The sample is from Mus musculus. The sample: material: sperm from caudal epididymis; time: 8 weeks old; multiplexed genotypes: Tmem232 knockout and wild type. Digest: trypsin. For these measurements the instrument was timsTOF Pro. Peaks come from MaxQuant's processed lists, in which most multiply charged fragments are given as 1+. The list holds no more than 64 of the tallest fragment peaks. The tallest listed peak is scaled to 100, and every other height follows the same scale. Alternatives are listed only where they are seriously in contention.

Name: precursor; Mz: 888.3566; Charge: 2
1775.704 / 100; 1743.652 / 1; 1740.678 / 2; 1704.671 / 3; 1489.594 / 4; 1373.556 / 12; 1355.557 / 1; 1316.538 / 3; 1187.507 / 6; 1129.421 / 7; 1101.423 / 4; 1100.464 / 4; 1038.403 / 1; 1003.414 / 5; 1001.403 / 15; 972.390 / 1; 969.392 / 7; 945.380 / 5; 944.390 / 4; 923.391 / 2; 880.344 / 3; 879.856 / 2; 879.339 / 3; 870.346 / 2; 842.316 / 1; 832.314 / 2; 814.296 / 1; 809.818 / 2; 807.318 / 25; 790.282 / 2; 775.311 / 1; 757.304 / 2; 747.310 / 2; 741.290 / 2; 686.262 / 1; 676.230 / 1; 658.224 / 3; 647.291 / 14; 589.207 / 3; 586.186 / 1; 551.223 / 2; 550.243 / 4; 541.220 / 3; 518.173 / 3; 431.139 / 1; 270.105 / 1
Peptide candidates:
1) ASEDGESVGHC[Carbamidomethyl]PSC[Carbamidomethyl]QR [99%]
Formula: C67H106N24O29S2
Precursor mass error: -0.7 ppm
Matched intensity: 85%
Protein's organism: Mus musculus
Observed mass: 1774.699 Da
Residues whose order the peaks leave open: S2-D4, S13-R16
Interpreted peaks: prec (1775.70); y6 (807.32); y8 (1001.40); y5 (647.29); y12 (1373.56); b10 (969.39); b11 (1129.42); y10 (1187.51); y9 (1100.46); a11 (1101.42); y4 (550.24); y7 (944.39); b7-H2O (658.22); y11 (1316.54); b6 (589.21); y15 (1704.67); prec-H2O++ (879.34); prec-NH3++ (879.86); a8 (747.31); b8-H2O (757.30); y6-NH3 (790.28); y12-H2O (1355.56); b8 (775.31); b7 (676.23); internal EDGE (431.14); b3-H2O (270.11)